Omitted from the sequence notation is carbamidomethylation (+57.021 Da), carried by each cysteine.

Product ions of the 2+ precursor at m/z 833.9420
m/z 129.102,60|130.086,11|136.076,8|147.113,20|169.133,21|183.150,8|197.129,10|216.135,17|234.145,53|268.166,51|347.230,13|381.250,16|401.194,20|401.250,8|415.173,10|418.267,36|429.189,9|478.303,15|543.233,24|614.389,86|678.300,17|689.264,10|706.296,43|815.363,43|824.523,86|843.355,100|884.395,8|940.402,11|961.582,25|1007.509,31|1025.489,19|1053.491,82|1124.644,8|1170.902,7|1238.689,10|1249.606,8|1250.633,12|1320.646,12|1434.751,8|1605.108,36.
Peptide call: YGAHNYHPLPVALSK, 99%
Molecular formula: C78H115N21O20; Share of listed intensity explained: 89%; Bond coverage: 10 of 14; Precursor neutral mass: 1665.869 Da; Stretches of unproven order: Y1-H4, P10-V11
Ion assignments: 147.113: y1 | 234.145: y2 | 347.230: y3 | 418.267: y4 | 614.389: y6 | 824.523: y8 | 961.582: y9 | 1124.644: y10 | 1238.689: y11 | 429.189: b4 | 543.233: b5 | 706.296: b6 | 843.355: b7 | 940.402: b8 | 1053.491: b9 | 1249.606: b11 | 1320.646: b12 | 129.102: y1-H2O | 130.086: y1-NH3 | 216.135: y2-H2O | 689.264: b6-NH3 | 401.194: a4 | 678.300: a6 | 815.363: a7 | 1025.489: a9 | 169.133: PV-CO internal | 197.129: PV internal | 268.166: PVA internal | 381.250: LPVA internal | 415.173: HNY internal | 478.303: PLPVA internal | 136.076: imm. Y

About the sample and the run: The biological source of the sample is Schistosoma mansoni. Sample details: material: esophageal fragment; time: adult, 45 days after mouse infection. Peptides were produced with trypsin as the protease.